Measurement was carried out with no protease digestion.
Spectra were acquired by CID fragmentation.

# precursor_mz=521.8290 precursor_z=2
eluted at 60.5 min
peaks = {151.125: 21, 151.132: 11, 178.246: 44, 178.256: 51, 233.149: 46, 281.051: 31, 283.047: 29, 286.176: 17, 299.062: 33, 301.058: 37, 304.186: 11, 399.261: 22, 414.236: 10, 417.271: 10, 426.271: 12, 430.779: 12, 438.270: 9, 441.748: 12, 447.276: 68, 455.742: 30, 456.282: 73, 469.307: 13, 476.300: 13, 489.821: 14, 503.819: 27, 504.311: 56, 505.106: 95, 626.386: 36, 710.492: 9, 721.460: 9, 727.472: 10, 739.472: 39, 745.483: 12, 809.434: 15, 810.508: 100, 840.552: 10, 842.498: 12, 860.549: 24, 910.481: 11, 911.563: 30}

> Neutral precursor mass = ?
1041.643 Da; that is (m/z − 1.00728) times 2.

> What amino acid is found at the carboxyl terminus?
L/I, that is, leucine or isoleucine.

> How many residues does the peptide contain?
10 residues long.

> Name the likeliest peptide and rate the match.
1) SPIKVTLATL 99%

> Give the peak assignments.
{"810.508": "b8", "456.282": "b9++", "447.276": "b9-H2O++", "233.149": "y2", "739.472": "b7", "626.386": "b6", "911.563": "b9", "399.261": "y4-H2O", "286.176": "y3-H2O", "469.307": "y9-H2O++", "745.483": "y7", "426.271": "b4", "304.186": "y3", "417.271": "y4", "727.472": "y7-H2O", "840.552": "y8-H2O", "721.460": "b7-H2O"}

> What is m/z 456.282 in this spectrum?
mz=456.282; ion=b9++; description=the first 9 residues (SPIKVTLAT), charge 2+